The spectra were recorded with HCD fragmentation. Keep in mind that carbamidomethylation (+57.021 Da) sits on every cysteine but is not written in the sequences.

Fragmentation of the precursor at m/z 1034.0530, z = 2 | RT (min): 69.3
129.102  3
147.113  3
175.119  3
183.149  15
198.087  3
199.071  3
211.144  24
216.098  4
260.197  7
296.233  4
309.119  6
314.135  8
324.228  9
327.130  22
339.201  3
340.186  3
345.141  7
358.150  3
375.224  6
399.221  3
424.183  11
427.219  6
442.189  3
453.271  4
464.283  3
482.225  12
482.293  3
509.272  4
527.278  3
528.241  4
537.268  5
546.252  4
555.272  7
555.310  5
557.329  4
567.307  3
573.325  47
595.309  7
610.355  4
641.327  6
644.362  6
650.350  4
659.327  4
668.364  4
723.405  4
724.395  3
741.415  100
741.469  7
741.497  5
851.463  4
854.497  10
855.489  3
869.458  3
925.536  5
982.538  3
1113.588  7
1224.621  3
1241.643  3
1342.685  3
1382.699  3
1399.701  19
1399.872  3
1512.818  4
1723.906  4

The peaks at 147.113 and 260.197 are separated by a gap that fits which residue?
The distance between the peaks is 113.084, which fits the residue mass of leucine or isoleucine (L/I), 113.084.

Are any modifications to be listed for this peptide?
No.

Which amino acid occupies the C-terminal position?
It is lysine (K).

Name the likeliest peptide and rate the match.
ESQPLIGTQSTAIPAPTDLK (confident, 99%)

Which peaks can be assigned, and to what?
129.102	y1-18
147.113	y1
183.149	PL-28 internal
198.087	SQ-18 internal
199.071	b2-18
211.144	PL internal
216.098	SQ internal
260.197	y2
314.135	PTD internal
324.228	PLI internal
327.130	b3-18
339.201	QPL internal
345.141	b3
375.224	y3
424.183	b4-18
427.219	PTDL internal
442.189	b4
482.225	PAPTD internal
537.268	b5-18
555.272	b5
555.310	y5-18
573.325	y5
595.309	PAPTDL internal
610.355	PLIGTQ internal
644.362	y6
650.350	b6-18
668.364	b6
723.405	y7-18
724.395	y7-17
741.415	y7
854.497	y8
925.536	y9
1512.818	y15

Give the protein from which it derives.
Fibronectin (FN1, P02751), residues 1801 to 1820.